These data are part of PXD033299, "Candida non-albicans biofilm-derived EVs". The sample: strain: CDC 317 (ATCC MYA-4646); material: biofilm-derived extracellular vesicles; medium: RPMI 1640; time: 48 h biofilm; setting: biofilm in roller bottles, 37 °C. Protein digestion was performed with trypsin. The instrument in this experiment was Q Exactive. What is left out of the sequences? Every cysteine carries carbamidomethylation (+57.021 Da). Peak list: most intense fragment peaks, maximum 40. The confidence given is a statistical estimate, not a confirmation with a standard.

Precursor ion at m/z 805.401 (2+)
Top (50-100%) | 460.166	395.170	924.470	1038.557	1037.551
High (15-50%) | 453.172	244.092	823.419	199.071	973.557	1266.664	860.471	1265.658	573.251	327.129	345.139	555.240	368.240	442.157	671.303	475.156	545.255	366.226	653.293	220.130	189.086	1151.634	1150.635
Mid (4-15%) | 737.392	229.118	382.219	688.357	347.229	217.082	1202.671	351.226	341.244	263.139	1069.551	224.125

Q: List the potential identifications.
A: DTQDILTSLM(+15.99)ESLK
Confidence: almost certain

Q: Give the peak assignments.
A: 347.23: y3 +SLK; 823.42: y7; 924.47: y8 +T; 1037.55: y9 +L; 1150.64: y10 +I; 1265.66: y11 +D; 217.08: b2 +DT; 345.14: b3 +Q; 460.17: b4 +D; 573.25: b5 +I; 860.47: y8-64; 973.56: y9-64; 688.36: y12-18^2; 199.07: b2-18; 327.13: b3-18; 442.16: b4-18; 555.24: b5-18; 189.09: a2; 545.26: a5; 229.12: internal-DI; 244.09: internal-QD; 1038.56: y9 13C; 1151.63: y10 13C; 1266.66: y11 13C

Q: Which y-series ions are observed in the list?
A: y3, y7, y8, y9, y10 and y11.

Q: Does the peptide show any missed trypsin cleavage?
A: The peptide contains none.

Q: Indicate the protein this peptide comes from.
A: Opaque-phase-specific protein OP4 (CPAR2_500500, G8BHA0, Candida parapsilosis), residues 194 to 207.

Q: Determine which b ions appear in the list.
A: b2, b3, b4 and b5.